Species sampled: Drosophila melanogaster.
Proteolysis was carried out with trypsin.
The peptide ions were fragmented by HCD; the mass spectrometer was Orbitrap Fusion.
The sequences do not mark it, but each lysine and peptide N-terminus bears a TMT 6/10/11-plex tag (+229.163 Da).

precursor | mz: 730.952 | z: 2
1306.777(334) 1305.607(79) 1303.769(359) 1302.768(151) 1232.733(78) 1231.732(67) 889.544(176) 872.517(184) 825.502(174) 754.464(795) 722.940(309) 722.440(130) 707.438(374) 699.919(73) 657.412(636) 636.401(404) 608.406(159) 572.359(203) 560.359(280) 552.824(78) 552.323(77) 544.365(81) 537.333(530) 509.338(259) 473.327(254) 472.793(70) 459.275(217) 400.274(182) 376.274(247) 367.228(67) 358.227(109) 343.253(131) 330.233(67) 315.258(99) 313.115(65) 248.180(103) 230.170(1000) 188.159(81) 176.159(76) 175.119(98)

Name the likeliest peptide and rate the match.
LGHVAPPPSK 99%

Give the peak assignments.
376.274	y_1
560.359	y_3
657.412	y_4
754.464	y_5
825.502	y_6
343.253	b_1
400.274	b_2
537.333	b_3
636.401	b_4
707.438	b_5
315.258	a_1
509.338	a_3
608.406	a_4
722.440	precursor-NH3²⁺
230.170	cleaved tag

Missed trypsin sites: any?
Zero.

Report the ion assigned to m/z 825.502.
The ion observed at m/z 825.502 is y_6. It represents the last 6 residues (APPPSK), charge 1+.